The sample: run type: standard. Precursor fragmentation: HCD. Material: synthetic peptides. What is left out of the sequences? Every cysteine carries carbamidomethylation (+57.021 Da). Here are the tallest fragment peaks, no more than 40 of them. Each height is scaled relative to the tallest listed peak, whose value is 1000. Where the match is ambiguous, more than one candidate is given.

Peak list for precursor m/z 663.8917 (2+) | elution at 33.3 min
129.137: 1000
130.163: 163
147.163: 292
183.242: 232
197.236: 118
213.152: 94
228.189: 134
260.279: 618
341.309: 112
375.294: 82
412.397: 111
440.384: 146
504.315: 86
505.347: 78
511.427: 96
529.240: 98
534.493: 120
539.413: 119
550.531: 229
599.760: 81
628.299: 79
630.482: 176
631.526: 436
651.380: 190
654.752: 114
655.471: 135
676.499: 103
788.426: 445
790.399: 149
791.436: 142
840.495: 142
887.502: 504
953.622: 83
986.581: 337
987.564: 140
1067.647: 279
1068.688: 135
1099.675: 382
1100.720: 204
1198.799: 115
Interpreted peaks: none made
Proposed peptides:
- KVLVVHFEDLK (60%)
Observed mass: 1325.769 Da